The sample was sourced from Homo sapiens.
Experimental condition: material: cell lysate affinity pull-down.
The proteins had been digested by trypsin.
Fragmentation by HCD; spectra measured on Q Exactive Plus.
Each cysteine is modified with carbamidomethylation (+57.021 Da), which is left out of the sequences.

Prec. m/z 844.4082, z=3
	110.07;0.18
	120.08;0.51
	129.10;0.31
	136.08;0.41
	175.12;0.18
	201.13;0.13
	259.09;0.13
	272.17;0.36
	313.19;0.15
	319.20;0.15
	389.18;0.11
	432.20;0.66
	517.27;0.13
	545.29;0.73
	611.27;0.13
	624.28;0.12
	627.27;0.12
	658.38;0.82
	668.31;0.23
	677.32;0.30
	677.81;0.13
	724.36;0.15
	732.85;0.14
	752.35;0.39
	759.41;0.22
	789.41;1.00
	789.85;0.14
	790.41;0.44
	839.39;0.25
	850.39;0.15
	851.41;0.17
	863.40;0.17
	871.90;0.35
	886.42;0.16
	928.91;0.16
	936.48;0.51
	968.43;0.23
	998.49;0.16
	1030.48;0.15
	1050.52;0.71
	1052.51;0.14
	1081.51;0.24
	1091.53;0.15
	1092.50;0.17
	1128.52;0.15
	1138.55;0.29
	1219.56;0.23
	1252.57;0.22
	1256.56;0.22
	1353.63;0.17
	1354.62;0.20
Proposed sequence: DTGTVHLN(deam)ELGNTQNFMLLCPR
Match confidence: very strong, 99%
Could also be: none close
Theoretical neutral mass: 2530.1944 Da | Share of listed intensity explained: 66% | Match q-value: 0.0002 | Organism: Homo sapiens | Residues whose order the peaks leave open: D1-H6
Peak annotations: 110.07 immonium H | 120.08 immonium F | 175.12 y1 | 201.13 int. TV | 272.17 y2 | 432.20 y3 | 545.29 y4 | 611.27 b6 | 658.38 y5 | 668.31 b13-H2O^2+ | 677.32 b13^2+ | 724.36 b7 | 732.85 b14-NH3^2+ | 789.41 y6 | 789.85 b15-NH3^2+ | 839.39 b8 | 863.40 b16-NH3^2+ | 871.90 b16^2+ | 928.91 b17-NH3^2+ | 936.48 y7 | 968.43 b9 | 1050.52 y8 | 1081.51 b10 | 1138.55 b11 | 1252.57 b12 | 1353.63 b13 | 1354.62 b13 M+1